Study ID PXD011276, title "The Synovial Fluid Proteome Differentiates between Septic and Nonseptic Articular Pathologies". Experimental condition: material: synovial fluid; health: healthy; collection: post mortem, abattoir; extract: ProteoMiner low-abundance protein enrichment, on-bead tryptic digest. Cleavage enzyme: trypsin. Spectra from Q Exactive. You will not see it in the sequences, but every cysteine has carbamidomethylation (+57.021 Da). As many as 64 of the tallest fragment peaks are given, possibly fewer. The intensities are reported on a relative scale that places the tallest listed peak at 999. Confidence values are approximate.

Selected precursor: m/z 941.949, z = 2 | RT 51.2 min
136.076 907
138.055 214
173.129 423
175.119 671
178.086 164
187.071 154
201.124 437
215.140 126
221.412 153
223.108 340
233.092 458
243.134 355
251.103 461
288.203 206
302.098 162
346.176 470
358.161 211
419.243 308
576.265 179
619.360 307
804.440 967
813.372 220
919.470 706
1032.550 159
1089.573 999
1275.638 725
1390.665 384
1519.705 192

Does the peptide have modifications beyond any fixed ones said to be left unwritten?
No, none.

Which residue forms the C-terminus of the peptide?
It is arginine (R).

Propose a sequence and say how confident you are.
YSLEDGEGIDGQSLMIR
Posterior probability: 0.99

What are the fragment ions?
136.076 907 imm. Y
138.055 214 unknown
173.129 423 SL-CO internal
175.119 671 y1
178.086 164 unknown
187.071 154 GE internal
201.124 437 SL internal
215.140 126 LE-CO internal
221.412 153 unknown
223.108 340 a2
233.092 458 b2-H2O
243.134 355 LE internal
251.103 461 b2
288.203 206 y2
302.098 162 EDG internal
346.176 470 b3-H2O
358.161 211 LED internal
419.243 308 y3
576.265 179 unknown
619.360 307 y5
804.440 967 y7
813.372 220 unknown
919.470 706 y8
1032.550 159 y9
1089.573 999 y10
1275.638 725 y12
1390.665 384 y13
1519.705 192 y14